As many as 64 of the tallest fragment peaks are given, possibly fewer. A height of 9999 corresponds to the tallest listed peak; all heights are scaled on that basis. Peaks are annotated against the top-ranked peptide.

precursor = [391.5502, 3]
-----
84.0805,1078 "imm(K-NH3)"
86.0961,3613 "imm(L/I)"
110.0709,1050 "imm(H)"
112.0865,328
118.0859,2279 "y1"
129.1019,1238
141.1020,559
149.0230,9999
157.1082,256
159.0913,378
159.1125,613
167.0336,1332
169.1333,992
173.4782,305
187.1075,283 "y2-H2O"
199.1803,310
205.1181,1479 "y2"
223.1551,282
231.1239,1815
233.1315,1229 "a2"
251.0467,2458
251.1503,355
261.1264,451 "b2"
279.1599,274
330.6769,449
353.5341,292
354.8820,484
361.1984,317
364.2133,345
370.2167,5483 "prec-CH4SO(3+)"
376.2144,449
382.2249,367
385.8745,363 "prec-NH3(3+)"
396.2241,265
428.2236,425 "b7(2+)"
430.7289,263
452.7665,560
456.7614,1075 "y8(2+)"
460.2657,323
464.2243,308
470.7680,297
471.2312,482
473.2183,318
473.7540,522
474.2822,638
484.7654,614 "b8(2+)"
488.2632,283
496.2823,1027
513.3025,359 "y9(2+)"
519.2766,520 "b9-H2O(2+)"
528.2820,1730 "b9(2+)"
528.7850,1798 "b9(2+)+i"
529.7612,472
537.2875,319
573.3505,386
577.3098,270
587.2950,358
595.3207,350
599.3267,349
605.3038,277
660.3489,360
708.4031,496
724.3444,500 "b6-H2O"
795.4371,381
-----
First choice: M[Oxidation]LSEKHLISV
Posterior probability: 99%
Alternatives: none in contention
Mods: oxidation on M1
Molecular formula: C51H89N13O16S
Calculated mass: 1171.6271 Da
Error: +1.4 ppm
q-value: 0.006
Organism: Homo sapiens
Observed mass: 1171.629 Da

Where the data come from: In terms of species, the sample is from Homo sapiens. The sample: run type: fraction series; strain: SK-N-MC expressing HLA-A*02:01; material: cells; health: Ewing sarcoma; treatment: interferon gamma; dose: 100 IU/mL; time: 24 h; extract: HLA class I peptides (bb7.2 immunoprecipitation); fraction: 10. Protease: none. Measured on Orbitrap Fusion (HCD).